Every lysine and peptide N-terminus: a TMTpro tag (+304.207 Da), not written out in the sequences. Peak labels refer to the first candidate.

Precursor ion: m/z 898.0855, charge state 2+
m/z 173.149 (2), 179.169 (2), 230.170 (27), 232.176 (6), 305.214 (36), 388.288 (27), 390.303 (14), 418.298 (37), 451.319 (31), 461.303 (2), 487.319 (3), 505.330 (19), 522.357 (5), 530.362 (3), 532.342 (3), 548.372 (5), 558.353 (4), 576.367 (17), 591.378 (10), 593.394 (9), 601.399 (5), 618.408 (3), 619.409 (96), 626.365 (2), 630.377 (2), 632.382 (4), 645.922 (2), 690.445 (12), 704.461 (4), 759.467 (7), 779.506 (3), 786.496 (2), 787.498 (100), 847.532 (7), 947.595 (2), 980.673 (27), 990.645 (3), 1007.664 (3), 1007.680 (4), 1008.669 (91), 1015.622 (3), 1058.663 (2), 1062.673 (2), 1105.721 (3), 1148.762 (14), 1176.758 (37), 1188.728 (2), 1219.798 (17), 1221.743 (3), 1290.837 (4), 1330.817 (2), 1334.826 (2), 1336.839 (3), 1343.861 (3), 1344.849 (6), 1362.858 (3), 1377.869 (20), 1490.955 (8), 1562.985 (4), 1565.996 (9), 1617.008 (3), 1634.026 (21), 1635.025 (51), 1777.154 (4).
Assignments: {"451.32": "y(1)", "522.36": "y(2)", "619.41": "y(3)", "690.45": "y(4)", "787.50": "y(5)", "1219.80": "y(6)", "1290.84": "y(7)", "645.92": "y(7)++", "1377.87": "y(8)", "418.30": "b(1)", "505.33": "b(2)", "576.37": "b(3)", "1008.67": "b(4)", "1105.72": "b(5)", "1176.76": "b(6)", "1344.85": "b(8)", "601.40": "y(3)-H2O", "487.32": "b(2)-H2O", "558.35": "b(3)-H2O", "390.30": "a(1)", "548.37": "a(3)", "980.67": "a(4)", "1148.76": "a(6)", "530.36": "internal KP", "591.38": "internal SAK", "305.21": "whole tag"}
Best match: LSAKPAPAK
Conf.: almost certain, 99%
Not ruled out: none close
Calculated mass: 1794.1549 Da | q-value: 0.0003 | Species: Mus musculus | Order not fixed by the main ion series: none

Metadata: The origin of the sample is Mus musculus. Sample conditions: strain: C57BL/6J; genotype: wild type; mixed in run: ages 6, 15, 24 and 30 months. The sample was digested using trypsin. The data come from Orbitrap Fusion Lumos.